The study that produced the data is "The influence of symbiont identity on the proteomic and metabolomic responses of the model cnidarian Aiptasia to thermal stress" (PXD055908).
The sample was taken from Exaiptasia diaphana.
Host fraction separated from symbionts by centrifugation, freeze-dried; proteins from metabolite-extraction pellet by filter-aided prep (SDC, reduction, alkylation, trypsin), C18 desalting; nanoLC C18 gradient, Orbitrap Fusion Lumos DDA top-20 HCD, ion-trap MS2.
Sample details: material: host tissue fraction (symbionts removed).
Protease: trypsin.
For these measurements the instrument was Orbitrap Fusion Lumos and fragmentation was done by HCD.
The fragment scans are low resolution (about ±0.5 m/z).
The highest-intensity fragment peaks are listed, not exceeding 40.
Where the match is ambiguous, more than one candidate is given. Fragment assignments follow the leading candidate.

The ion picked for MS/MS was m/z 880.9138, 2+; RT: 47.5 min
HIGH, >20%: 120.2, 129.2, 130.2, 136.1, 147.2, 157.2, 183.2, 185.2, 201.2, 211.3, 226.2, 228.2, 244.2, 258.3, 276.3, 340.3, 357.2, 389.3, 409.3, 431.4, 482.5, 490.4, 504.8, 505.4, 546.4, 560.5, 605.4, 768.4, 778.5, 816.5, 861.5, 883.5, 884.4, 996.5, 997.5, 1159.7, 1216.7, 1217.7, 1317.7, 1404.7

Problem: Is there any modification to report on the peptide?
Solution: Modifications to report: none.

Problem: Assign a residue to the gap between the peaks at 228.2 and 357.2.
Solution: Observed 129.0, residue mass 129.0, matched to glutamate (E).

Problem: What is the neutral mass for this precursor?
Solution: 1759.813 Da, obtained as 2 × (m/z − 1.00728).

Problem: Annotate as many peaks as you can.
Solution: 129.2 is y1-18; 136.1 is Imm-Y; 147.2 is y1; 211.3 is b2-17; 228.2 is b2; 258.3 is y2-18; 276.3 is y2; 340.3 is b3-17; 357.2 is b3; 389.3 is y3; 490.4 is y4; 605.4 is y5; 768.4 is y6; 861.5 is b8-17; 883.5 is y7; 884.4 is y7 iso1; 996.5 is y8; 997.5 is y8 iso1; 1159.7 is y9; 1216.7 is y10; 1217.7 is y10 iso1; 1317.7 is y11; 1404.7 is y12

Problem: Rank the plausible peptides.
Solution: LNESTGYIDYDTLEK
Chance of being right: 99%

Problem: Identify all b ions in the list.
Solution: b2 and b3.

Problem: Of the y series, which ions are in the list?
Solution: y1, y2, y3, y4, y5, y6, y7, y8, y9, y10, y11 and y12.

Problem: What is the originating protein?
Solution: glycine hydroxymethyltransferase (A0A913WPK2), residues 186 to 200.

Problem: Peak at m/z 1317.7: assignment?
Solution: The peak at m/z 1317.7 comes from y11, that is, the last 11 residues (TGYIDYDTLEK), charge 1+.